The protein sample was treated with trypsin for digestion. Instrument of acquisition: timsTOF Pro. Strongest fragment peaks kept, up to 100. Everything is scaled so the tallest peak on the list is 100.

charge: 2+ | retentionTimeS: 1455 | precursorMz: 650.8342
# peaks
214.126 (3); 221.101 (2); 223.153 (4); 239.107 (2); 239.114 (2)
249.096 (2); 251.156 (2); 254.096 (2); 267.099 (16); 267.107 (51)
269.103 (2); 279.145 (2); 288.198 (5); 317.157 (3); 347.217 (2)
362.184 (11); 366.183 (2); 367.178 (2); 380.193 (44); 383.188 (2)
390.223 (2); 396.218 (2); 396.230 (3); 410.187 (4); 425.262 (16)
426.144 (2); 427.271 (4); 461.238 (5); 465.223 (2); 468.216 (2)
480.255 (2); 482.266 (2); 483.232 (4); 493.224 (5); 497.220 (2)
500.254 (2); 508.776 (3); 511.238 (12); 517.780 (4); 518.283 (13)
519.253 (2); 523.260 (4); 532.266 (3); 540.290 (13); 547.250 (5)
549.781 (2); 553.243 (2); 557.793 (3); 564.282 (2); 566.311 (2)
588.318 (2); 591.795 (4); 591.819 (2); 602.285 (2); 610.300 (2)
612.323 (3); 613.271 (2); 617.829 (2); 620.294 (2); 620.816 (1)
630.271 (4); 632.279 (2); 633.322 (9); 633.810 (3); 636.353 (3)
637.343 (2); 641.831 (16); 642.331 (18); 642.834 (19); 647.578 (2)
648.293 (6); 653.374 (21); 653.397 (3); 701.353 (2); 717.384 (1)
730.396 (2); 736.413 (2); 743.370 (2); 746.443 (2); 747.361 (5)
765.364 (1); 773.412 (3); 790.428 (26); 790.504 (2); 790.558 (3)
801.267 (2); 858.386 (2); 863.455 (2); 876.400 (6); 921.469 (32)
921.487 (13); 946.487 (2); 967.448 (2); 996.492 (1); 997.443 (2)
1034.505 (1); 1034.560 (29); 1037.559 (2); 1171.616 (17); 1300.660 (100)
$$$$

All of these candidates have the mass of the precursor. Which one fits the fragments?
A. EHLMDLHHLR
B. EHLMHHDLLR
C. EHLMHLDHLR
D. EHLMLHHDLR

Candidate C: EHLMHLDHLR.

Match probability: 0.99
Identified fragments: {"239.114": "a2", "249.096": "b2-H2O", "267.107": "b2", "288.198": "y2", "362.184": "b3-H2O", "380.193": "b3", "425.262": "y3", "461.238": "y7^2", "493.224": "b4-H2O", "497.220": "int. MHLD", "508.776": "y8-H2O^2", "511.238": "b4", "517.780": "y8^2", "519.253": "int. HLMH", "523.260": "y4-NH3", "540.290": "y4", "620.294": "a5", "630.271": "b5-H2O", "636.353": "y5-NH3", "641.831": "p-H2O^2", "642.331": "p-NH3^2", "642.834": "p-NH3^2 M+1", "648.293": "b5", "653.374": "y5", "743.370": "b6-H2O", "773.412": "y6-NH3", "790.428": "y6", "858.386": "b7-H2O", "876.400": "b7", "921.469": "y7", "1034.560": "y8", "1171.616": "y9", "1300.660": "p"}